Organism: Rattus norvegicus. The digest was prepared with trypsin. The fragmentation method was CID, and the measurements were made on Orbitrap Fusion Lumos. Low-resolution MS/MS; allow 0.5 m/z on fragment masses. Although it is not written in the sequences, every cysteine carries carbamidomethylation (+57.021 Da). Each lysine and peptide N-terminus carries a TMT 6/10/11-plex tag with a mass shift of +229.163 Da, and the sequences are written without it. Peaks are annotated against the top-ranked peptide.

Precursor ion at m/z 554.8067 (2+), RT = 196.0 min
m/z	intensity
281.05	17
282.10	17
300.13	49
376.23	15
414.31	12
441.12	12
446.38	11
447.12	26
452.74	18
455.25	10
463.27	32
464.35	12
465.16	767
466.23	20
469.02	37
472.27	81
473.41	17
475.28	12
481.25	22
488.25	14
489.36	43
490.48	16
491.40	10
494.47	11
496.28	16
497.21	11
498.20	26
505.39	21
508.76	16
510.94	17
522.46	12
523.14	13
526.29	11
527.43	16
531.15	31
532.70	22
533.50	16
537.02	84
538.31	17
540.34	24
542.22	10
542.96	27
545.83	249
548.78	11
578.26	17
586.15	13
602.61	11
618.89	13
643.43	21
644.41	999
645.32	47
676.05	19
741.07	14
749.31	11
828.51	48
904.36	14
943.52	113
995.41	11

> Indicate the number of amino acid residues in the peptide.
A total of 8 residues.

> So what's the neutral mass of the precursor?
Taking the proton mass 1.00728 off the m/z and then multiplying by 2 gives 1107.599 Da.

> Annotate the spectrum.
mz,ion
447.12,y4-H2O
465.16,y4
466.23,y4+i
545.83,precursor-H2O²⁺
644.41,b4
645.32,b4+i
828.51,b6
943.52,b7

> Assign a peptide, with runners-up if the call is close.
LSTLPSDF (confidence 98%)

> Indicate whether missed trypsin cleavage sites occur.
Missed sites: 0.

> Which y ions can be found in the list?
y4.